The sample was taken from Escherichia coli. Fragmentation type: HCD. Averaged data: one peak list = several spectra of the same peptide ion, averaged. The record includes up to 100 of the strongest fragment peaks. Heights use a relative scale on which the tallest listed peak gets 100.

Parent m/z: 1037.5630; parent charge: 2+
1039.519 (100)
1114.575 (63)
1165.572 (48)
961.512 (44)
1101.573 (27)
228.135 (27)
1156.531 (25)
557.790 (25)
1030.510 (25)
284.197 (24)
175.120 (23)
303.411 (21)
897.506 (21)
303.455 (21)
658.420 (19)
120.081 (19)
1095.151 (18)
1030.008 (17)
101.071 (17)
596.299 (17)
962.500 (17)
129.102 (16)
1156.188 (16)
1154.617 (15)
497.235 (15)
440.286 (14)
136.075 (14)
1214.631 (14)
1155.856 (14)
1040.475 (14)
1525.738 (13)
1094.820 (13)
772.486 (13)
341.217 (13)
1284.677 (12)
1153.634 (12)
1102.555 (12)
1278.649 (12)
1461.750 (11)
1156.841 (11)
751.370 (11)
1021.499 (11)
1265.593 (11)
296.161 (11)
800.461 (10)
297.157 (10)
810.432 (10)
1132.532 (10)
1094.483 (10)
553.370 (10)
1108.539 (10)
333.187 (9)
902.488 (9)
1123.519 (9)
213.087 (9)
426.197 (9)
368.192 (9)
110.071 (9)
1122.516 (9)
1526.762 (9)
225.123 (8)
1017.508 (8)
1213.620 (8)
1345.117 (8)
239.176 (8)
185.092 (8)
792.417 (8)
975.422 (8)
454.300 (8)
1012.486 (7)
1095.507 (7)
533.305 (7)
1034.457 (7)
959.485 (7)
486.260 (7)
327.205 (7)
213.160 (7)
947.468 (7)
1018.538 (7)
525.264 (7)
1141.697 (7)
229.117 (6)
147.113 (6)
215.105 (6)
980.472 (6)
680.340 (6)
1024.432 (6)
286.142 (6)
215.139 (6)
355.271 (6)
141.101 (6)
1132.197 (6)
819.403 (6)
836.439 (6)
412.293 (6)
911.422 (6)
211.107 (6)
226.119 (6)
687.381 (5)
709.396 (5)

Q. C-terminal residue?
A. R, that is, arginine.

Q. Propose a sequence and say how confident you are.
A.
* VAIVGLGWLGM[+15.9949]PLAM[+15.9949]SLSAR (prob. 0.99)

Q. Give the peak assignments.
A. {"1165.572": "y_11", "961.512": "y_9", "1101.573": "y_11-CH4SO", "284.197": "b_3", "175.120": "y_1", "897.506": "y_9-CH4SO", "962.500": "y_9 isotope", "440.286": "b_5", "1278.649": "y_12", "751.370": "y_7", "800.461": "y_8-CH4SO", "553.370": "b_6", "1108.539": "y_10", "333.187": "y_3", "533.305": "y_5", "680.340": "y_6", "412.293": "a_5", "687.381": "y_7-CH4SO"}

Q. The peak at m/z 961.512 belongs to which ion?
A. What appears at m/z 961.512 is y_9, namely the last 9 residues (PLAMSLSAR), charge 1+.